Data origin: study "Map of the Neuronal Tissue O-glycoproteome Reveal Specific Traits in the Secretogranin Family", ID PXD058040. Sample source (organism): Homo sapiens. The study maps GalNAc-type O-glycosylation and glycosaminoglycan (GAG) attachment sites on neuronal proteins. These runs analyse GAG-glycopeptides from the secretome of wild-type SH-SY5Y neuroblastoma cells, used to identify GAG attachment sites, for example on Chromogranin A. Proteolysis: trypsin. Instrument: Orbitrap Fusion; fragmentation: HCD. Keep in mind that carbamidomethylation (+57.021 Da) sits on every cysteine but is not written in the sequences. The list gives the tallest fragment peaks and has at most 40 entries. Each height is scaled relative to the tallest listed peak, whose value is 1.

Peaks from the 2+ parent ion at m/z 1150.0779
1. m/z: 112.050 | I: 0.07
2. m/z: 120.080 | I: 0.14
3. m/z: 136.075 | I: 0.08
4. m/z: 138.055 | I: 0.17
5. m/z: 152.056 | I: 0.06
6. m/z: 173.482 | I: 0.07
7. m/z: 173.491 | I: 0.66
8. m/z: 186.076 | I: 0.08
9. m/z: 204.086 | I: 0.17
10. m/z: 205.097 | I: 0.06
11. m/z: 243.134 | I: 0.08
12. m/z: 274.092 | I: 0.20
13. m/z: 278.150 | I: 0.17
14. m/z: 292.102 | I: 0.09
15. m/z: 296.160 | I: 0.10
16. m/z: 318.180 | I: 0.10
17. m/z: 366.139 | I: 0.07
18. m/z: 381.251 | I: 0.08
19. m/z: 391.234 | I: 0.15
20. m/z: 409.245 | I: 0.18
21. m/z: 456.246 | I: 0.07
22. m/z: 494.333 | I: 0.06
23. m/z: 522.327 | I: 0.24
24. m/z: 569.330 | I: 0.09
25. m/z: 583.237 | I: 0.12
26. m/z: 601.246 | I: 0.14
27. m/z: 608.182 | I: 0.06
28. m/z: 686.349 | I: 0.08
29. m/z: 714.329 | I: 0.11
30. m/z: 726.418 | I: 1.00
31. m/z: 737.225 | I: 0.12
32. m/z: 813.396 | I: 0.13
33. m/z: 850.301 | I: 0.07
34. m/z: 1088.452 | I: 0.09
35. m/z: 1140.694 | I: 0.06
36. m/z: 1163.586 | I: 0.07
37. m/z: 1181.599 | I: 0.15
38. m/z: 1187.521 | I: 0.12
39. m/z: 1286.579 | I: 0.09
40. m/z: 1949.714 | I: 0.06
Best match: EGEDAVIVCDVVSSLPPTIIW, strong
Elemental formula: C103H163N23O34S
Calculated monoisotopic mass: 2298.1454 Da
Share of listed intensity explained: 46%
Cleavages seen: 9 of 20
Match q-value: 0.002
Species: Homo sapiens
Neutral mass: 2298.141 Da
Termini: one end was not made by the enzyme
Identified fragments: 205.097 y1, 278.150 int PPT-18, 296.160 int PPT, 318.180 y2, 409.245 int LPPT, 522.327 int PPTII, 583.237 b6-18, 601.246 b6, 714.329 b7, 726.418 y6, 813.396 b8, 1088.452 b10, 1187.521 b11, 1286.579 b12